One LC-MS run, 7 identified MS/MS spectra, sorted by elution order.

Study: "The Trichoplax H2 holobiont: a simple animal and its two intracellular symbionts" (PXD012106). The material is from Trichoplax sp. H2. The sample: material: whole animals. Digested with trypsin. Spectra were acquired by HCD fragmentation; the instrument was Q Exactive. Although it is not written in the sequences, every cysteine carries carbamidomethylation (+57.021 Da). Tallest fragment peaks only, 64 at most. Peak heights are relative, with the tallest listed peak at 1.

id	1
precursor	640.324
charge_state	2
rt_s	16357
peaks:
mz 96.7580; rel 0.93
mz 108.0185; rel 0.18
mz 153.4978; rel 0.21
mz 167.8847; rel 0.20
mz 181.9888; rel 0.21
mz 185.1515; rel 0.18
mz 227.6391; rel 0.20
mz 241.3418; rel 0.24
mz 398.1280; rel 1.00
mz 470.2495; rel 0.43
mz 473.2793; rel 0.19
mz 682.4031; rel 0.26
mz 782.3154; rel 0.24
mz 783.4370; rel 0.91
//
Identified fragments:
* 398.1280 = b4
* 783.4370 = y7
* 470.2495 = y4
* 682.4031 = y6
Candidate peptides: {"[Gln->pyro-Glu]-QGNDVTLVAHSR": 0.90}
Backbone bonds with an ion: 4 of 11

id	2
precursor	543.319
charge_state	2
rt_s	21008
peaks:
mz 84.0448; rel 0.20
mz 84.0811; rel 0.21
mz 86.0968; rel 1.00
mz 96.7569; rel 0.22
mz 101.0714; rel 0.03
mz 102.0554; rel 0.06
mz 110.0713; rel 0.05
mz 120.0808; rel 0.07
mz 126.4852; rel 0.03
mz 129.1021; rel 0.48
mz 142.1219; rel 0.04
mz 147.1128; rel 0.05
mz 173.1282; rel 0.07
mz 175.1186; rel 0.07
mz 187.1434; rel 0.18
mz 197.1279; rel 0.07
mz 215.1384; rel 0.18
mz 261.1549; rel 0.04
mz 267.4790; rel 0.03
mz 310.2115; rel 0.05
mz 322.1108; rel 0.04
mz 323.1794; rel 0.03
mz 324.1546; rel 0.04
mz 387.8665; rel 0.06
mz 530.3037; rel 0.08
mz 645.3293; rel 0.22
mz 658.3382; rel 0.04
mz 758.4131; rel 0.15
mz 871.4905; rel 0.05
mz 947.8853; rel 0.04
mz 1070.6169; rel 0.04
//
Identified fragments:
* 86.0968 = imm(L/I)
* 645.3293 = y6
* 187.1434 = a2
* 215.1384 = b2
* 758.4131 = y7
* 530.3037 = y5
* 197.1279 = b2-H2O
* 175.1186 = y1
* 310.2115 = b3-H2O
* 871.4905 = y8
Candidate peptides: {"LTILDVAANR": 0.99}
Backbone bonds with an ion: 5 of 9

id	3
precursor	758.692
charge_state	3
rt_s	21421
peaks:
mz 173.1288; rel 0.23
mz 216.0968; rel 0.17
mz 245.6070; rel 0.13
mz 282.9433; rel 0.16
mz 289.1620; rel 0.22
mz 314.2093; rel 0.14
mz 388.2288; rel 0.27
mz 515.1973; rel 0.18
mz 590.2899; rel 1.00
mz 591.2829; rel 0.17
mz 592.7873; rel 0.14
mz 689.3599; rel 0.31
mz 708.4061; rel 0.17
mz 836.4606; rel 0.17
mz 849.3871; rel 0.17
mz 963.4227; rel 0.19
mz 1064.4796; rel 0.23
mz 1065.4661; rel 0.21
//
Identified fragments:
* 590.2899 = y5
* 689.3599 = y6
* 388.2288 = y3
* 173.1288 = a2
* 1064.4796 = y9
* 289.1620 = y2
* 963.4227 = y8
* 849.3871 = y7
* 216.0968 = internal TN
* 708.4061 = b7
* 836.4606 = b8
Candidate peptides: {"SLTGHLVQDCVTNCVSDVNR": 0.90}
Backbone bonds with an ion: 9 of 19

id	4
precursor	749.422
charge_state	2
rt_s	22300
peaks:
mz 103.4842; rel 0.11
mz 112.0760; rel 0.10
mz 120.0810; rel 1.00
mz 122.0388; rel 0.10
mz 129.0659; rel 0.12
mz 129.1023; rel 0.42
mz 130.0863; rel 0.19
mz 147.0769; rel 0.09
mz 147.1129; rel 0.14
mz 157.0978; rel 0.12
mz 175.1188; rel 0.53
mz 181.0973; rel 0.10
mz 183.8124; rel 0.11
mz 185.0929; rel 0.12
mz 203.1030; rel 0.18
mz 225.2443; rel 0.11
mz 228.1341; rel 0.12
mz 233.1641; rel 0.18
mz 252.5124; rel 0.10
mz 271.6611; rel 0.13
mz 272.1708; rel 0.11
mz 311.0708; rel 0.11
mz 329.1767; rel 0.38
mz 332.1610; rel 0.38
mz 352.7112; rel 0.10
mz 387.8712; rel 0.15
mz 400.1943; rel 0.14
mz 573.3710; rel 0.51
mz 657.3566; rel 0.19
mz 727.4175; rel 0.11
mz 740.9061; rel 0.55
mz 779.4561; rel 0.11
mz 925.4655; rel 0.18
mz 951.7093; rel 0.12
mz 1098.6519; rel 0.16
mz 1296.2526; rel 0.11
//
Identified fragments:
* 740.9061 = parent-NH3²⁺
* 175.1188 = y1
* 573.3710 = y5
* 925.4655 = b8
* 1098.6519 = y10
* 400.1943 = b3
Candidate peptides: {"NREPVTLDTLAIR": 0.90}
Backbone bonds with an ion: 3 of 12

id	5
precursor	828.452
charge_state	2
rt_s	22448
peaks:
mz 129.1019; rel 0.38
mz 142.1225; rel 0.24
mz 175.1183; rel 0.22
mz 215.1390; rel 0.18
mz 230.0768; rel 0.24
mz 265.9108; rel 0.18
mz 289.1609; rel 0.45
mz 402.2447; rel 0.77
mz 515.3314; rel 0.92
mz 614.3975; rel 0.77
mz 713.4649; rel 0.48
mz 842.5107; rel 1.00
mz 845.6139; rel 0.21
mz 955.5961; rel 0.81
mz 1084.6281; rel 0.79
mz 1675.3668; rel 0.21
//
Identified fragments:
* 842.5107 = y7
* 515.3314 = y4
* 955.5961 = y8
* 1084.6281 = y9
* 614.3975 = y5
* 402.2447 = y3
* 713.4649 = y6
* 289.1609 = y2
* 230.0768 = internal DN
* 175.1183 = y1
* 215.1390 = b2
Candidate peptides: {"LTDNQELEVVLLNR": 0.99}
Backbone bonds with an ion: 10 of 13

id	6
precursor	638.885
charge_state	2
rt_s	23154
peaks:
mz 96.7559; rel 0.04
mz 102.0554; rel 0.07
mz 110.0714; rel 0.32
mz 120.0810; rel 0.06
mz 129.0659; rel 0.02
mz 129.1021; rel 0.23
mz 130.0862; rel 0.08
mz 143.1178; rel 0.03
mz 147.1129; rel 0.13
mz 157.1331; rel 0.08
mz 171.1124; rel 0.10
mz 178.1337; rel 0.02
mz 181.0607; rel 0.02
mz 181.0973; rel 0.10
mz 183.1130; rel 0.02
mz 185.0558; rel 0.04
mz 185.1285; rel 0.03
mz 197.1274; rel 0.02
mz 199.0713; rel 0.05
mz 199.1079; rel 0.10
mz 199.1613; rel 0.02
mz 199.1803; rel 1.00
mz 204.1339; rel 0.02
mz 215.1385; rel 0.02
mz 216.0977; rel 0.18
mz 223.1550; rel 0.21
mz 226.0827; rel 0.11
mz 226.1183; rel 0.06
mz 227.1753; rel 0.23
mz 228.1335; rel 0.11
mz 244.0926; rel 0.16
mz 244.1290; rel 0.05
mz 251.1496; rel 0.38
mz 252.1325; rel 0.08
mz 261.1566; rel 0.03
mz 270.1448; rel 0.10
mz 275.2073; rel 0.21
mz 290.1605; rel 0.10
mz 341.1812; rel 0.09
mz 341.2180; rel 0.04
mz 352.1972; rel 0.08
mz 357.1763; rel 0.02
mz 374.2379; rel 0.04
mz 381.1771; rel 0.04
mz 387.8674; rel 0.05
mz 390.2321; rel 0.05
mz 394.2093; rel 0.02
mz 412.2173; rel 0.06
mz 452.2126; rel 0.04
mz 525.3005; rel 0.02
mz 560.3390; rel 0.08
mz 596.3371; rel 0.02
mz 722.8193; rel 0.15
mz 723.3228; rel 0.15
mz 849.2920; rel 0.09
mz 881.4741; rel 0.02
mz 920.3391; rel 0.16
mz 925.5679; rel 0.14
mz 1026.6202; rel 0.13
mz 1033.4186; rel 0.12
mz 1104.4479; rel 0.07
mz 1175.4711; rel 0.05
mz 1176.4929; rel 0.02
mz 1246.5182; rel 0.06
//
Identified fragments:
* 251.1496 = b2
* 110.0714 = imm(H)
* 129.1021 = y1-H2O
* 223.1550 = a2
* 925.5679 = y9
* 1026.6202 = y10
* 147.1129 = y1
* 228.1335 = internal LGG
* 352.1972 = b3
* 130.0862 = y1-NH3
* 102.0554 = imm(E)
* 244.1290 = y3-NH3
* 374.2379 = y4
* 261.1566 = y3
* 204.1339 = y2
* 357.1763 = internal ELGG
Candidate peptides: {"HLTPVILELGGK": 0.99}
Backbone bonds with an ion: 6 of 11

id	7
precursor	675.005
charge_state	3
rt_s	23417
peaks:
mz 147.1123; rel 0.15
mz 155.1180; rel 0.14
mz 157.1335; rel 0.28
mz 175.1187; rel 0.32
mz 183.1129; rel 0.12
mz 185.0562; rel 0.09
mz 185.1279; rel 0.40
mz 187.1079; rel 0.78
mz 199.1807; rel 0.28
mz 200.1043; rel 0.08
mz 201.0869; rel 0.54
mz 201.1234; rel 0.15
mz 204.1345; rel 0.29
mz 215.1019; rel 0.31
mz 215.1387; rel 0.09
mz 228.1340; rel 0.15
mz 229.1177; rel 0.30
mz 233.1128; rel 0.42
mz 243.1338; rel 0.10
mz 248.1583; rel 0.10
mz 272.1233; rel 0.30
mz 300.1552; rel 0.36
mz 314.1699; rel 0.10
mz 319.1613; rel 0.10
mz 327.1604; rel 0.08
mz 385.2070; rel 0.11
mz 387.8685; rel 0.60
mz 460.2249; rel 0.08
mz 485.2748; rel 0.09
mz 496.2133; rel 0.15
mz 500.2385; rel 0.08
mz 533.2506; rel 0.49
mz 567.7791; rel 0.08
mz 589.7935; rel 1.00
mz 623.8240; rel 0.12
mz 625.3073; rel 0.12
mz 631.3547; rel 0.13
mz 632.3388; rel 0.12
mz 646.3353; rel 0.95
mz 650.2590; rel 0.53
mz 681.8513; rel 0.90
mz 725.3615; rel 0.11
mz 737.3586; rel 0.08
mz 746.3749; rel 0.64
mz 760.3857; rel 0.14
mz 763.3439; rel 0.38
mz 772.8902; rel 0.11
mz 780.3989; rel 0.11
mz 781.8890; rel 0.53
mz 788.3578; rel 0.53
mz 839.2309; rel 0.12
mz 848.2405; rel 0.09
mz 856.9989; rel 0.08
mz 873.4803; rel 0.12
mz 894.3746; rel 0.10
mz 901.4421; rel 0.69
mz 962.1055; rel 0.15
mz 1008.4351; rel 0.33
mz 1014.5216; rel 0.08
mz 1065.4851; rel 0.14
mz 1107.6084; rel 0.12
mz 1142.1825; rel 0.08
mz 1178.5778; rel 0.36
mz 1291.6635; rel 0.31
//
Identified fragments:
* 589.7935 = b10²⁺
* 646.3353 = b11²⁺
* 681.8513 = b12²⁺
* 746.3749 = b13²⁺
* 781.8890 = b14²⁺
* 533.2506 = b9²⁺
* 233.1128 = y2
* 300.1552 = internal ALD
* 1178.5778 = b10
* 215.1019 = y2-H2O
* 1291.6635 = b11
* 272.1233 = internal AEA
* 496.2133 = b4
* 1065.4851 = b9
* 772.8902 = b14-H2O²⁺
* 385.2070 = internal LAEA
* 314.1699 = internal AEL
* 737.3586 = b6
Candidate peptides: {"KDHDIQQAELLAEALDVD": 0.99}
Backbone bonds with an ion: 9 of 17